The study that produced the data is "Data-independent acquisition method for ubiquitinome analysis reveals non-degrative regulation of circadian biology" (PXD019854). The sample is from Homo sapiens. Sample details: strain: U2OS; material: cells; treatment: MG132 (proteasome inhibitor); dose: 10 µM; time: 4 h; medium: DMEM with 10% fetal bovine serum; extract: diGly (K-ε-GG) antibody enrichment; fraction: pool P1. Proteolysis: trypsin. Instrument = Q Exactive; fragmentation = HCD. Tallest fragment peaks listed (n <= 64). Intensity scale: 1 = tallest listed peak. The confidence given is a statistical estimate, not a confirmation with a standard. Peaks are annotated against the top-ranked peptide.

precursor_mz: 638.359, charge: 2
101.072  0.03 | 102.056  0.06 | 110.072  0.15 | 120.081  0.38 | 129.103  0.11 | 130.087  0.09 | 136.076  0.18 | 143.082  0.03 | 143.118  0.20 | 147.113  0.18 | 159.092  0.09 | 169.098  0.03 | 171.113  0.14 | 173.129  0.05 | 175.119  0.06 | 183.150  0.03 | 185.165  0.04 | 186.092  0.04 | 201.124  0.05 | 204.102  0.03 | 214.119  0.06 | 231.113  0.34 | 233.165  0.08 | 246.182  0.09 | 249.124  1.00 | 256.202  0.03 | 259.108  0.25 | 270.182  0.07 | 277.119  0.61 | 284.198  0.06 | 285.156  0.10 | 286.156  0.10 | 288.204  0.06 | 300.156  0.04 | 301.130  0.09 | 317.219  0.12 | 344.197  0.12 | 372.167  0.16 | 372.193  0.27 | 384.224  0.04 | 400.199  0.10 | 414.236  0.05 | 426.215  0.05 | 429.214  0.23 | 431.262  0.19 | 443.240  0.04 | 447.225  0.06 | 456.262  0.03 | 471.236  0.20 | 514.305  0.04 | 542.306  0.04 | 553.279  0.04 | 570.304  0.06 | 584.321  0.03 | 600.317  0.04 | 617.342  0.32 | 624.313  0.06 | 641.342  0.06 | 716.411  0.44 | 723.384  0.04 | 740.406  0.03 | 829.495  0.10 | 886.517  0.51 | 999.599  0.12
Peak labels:
102.056: a1
120.081: F immonium
129.103: y1-H2O
130.087: y1-NH3
143.118: int IG-CO
147.113: y1
159.092: W immonium
171.113: int IG
246.182: y2
249.124: a2
259.108: b2-H2O
270.182: int GIV
277.119: b2
284.198: int IGI
285.156: int NAV
286.156: int VW
301.130: int WN
317.219: y3
372.167: int WNA
372.193: b3-H2O
400.199: int VWN
414.236: y4-NH3
429.214: b4-H2O
431.262: y4
447.225: b4
456.262: int GIVW
471.236: int VWNA
600.317: y5-NH3
617.342: y5
716.411: y6
829.495: y7
886.517: y8
999.599: y9
Proposed peptides:
  EFIGIVWNAVK, probability 0.99
Modifications: none
Share of listed intensity explained: 77%
Bonds covered: 9 of 10
Source protein: Intermembrane lipid transfer protein VPS13B (VPS13B, Q7Z7G8)